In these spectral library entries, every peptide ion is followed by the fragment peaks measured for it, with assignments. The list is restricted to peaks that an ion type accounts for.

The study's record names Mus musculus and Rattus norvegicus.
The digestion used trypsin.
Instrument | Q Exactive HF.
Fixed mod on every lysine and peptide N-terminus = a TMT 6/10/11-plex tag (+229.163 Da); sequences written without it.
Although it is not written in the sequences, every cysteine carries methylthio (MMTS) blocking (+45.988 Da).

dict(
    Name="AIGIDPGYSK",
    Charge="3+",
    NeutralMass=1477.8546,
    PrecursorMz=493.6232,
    mz=np.array([136.075,155.081,185.091,213.086,230.169,270.107,273.211,301.205,318.143,376.273,386.294,390.724,414.289,463.305,471.310,556.399,584.394,626.367,683.389,699.420,780.441,853.494]),
    ab=np.array([9316,2059,460,441,8271,604,3325,6309,371,3672,851,1998,2822,10000,6450,1201,2527,3242,4248,9741,1094,2834]),
    annotation=["Y immonium","int PG","int DP-CO","int DP","intact tag","int DPG","a1+","b1+","int PGY","y1+","a2+","y5++","b2+","y2+","b3+","a4+","b4+","y3+","y4+","b5+","y5+","b7+"]
)
How sure: firm

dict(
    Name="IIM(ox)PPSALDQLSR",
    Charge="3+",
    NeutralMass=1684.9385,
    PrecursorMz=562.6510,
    mz=np.array([157.096,158.092,167.081,175.118,185.091,229.117,230.169,244.091,245.123,315.258,343.252,428.341,456.336,493.765,503.291,539.374,541.318,542.290,603.371,618.317,731.400,802.437,889.469,986.522,1083.574]),
    ab=np.array([656,473,514,1056,456,521,5576,841,487,3726,6040,826,10000,542,1869,1932,525,1443,5986,2018,1649,1671,2334,2371,1251]),
    annotation=["int PS-CO","y1-NH3+","int PS-H2O","y1+","int PS","int LD","intact tag","int DQ","y2-NH3+","a1+","b1+","a2+","b2+","y9++","y4+","b3-CH4SO+","precursor-CH4SO+++","y10++","b3+","y5+","y6+","y7+","y8+","y9+","y10+"]
)
How sure: firm

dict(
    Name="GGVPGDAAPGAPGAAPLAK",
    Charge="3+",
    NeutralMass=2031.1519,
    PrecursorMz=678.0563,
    mz=np.array([155.080,226.117,230.169,270.107,297.154,329.226,344.211,376.273,415.284,443.278,447.311,477.299,560.396,657.446,712.378,728.483,783.413,854.452,953.595,1079.563]),
    ab=np.array([6046,6310,10000,2223,2338,598,2887,5194,4036,5789,3652,864,1314,8764,5074,1378,1962,7115,3604,1802]),
    annotation=["int PG","int APG","intact tag","int PGD","int AAPG","y4++","b2+","y1+","a3+","b3+","y2+","y8++","y3+","y4+","b6+","y5+","b7+","b8+","y8+","b11+"]
)
How sure: firm

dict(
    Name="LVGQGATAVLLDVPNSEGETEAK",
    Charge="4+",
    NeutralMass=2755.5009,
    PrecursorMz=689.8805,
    mz=np.array([212.102,230.169,299.133,315.257,342.199,343.252,376.273,442.320,447.310,499.341,576.352,627.398,636.813,645.819,677.399,684.420,755.458,838.495,856.505,863.465,909.533,927.541,1026.611,1290.625]),
    ab=np.array([4502,7202,1406,1267,1309,3054,8540,1852,10000,2253,3181,3232,1512,3379,2766,4128,2839,2141,2122,2064,1077,3213,2246,1072]),
    annotation=["int PN","intact tag","int PNS","a1+","int LLD","b1+","y1+","b2+","y2+","b3+","y3+","b4+","y10-H2O++","y10++","y4+","b5+","b6+","b7-H2O+","b7+","y6+","b8-H2O+","b8+","b9+","y10+"]
)
How sure: firm

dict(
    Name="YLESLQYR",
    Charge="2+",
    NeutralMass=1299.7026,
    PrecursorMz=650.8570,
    mz=np.array([112.086,136.075,158.092,175.118,230.169,321.154,365.237,393.230,506.312,635.356,722.386,835.470,908.472,963.528]),
    ab=np.array([400,4220,1795,3625,10000,435,1123,1548,946,1540,1388,463,441,541]),
    annotation=["R-NH3 immonium","Y immonium","y1-NH3+","y1+","intact tag","y2-NH3+","a1+","b1+","b2+","b3+","b4+","b5+","y7+","b6+"]
)
How sure: firm